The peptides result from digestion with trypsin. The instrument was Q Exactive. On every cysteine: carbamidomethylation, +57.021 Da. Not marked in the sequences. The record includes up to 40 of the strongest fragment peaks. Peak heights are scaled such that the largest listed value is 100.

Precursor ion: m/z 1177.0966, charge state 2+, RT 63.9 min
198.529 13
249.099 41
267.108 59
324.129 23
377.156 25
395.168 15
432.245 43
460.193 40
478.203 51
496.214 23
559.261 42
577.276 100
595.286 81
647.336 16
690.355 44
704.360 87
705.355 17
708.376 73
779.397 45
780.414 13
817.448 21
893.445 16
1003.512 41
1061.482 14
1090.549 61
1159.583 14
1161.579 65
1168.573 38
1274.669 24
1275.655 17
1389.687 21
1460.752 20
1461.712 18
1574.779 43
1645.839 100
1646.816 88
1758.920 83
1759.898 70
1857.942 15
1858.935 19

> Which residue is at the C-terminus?
The residue is lysine (K).

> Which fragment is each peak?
{"y4": 432.245, "y6 +SQ": 647.336, "y7 +G": 704.360, "y8 +L": 817.448, "y9 +W": 1003.512, "y10 +S": 1090.549, "y11 +A": 1161.579, "y12 +L": 1274.669, "y13 +D": 1389.687, "y14 +A": 1460.752, "y15 +N": 1574.779, "y16 +A": 1645.839, "y17 +I": 1758.920, "y18 +V": 1857.942, "b2 +EH": 267.108, "b3 +G": 324.129, "b4 +A": 395.168, "b5 +T": 496.214, "b6 +V": 595.286, "b7 +I": 708.376, "b8 +A": 779.397, "b9 +N": 893.445, "b2-H2O": 249.099, "b4-H2O": 377.156, "b5-H2O": 478.203, "b6-H2O": 577.276, "b7-H2O": 690.355, "b11-H2O": 1061.482, "p-NH3++": 1168.573, "y18 13C": 1858.935}

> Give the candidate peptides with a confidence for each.
EHGATVIANADLASWLGSQGVEK [confident]

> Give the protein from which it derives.
UPF0173 metal-dependent hydrolase BruAb2_0628 (BruAb2_0628, Q577Z5), residues 66 to 88.

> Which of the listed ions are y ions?
y4, y6, y7, y8, y9, y10, y11, y12, y13, y14, y15, y16, y17 and y18.

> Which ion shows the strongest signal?
m/z 1645.839 represents y16, namely the last 16 residues (ANADLASWLGSQGVEK), charge 1+.

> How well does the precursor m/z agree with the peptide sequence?
Compared with the calculated m/z (1177.0928), the error amounts to +3.3 ppm.